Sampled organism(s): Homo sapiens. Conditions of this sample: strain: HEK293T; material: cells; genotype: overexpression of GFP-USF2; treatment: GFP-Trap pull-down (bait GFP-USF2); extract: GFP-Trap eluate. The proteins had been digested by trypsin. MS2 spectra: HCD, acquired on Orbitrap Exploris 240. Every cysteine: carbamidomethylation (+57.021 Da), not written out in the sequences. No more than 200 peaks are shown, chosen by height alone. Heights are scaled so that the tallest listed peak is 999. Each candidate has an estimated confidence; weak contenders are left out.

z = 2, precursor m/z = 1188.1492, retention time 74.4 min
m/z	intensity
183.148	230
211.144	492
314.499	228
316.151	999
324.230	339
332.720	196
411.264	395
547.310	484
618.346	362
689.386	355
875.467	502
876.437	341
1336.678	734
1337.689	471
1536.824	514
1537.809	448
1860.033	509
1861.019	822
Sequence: SDLLSPLLSLGQYLWAASLAEK 0.90
Modified residues: none | Elemental formula: C110H175N25O33 | Precursor error: +2.3 ppm | Share of listed intensity explained: 76% | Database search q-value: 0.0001 | From protein: Nuclear pore complex protein Nup133 (NUP133, Q8WUM0) | Species: Homo sapiens | Observed mass: 2374.284 Da | Residues whose order the peaks leave open: S1-L3, L4-S5, P6-L8, S9-L10, G11-L14, S18-K22
Explained peaks: 316.151 (b(3)), 1336.678 (y(12)), 1536.824 (y(14)), 1860.033 (y(17)), 875.467 (y(8)), 211.144 (int. PL), 547.310 (y(5)), 1337.689 (y(12) 13C), 411.264 (int. LLSP), 618.346 (y(6)), 689.386 (y(7)), 324.230 (int. PLL), 183.148 (int. PL-CO)